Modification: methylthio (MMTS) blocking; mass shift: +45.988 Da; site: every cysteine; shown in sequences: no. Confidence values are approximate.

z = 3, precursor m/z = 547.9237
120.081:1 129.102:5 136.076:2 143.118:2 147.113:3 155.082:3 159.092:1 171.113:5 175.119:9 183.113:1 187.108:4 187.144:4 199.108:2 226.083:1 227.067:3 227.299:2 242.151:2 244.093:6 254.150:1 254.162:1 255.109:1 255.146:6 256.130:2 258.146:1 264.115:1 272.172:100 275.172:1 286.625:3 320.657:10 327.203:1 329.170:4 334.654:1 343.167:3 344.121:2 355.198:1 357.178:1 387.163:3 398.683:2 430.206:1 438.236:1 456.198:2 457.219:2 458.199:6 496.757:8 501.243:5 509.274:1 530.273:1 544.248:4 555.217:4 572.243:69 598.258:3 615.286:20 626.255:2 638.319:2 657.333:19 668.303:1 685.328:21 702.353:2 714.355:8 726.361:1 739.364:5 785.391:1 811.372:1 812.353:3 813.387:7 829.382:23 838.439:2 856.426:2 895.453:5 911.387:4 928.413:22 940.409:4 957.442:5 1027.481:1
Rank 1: DRDANIQDVNNDPR
Probability: 0.99
Modified residues: none; Residues whose order the peaks leave open: D1-D3, N11-D12
Peak identities:
175.119  y1
272.172  y2
501.243  y4
615.286  y5
714.355  y6
829.382  y7
957.442  y8
387.163  b3
458.199  b4
572.243  b5
286.625  b5^2+
685.328  b6
343.167  b6^2+
813.387  b7
928.413  b8
1027.481  b9
254.162  y2-18
255.146  y2-17
598.258  y5-17
811.372  y7-18
812.353  y7-17
940.409  y8-17
255.109  b2-17
555.217  b5-17
668.303  b6-17
334.654  b6-17^2+
398.683  b7-17^2+
911.387  b8-17
456.198  b8-17^2+
430.206  a4
544.248  a5
657.333  a6
785.391  a7
242.151  internal IQ
244.093  internal QD
344.121  internal NND
357.178  internal IQD
457.219  internal RDAN

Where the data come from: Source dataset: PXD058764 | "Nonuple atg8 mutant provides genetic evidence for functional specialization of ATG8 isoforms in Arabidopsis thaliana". Species sampled: Arabidopsis thaliana. Recorded for this sample: strain: Col-0; material: seedlings, 7-day-old; extract: streptavidin pull-down of biotinylated proteins, on-bead trypsin digest. Enzyme: trypsin. MS2 spectra: HCD, acquired on Orbitrap Exploris 480.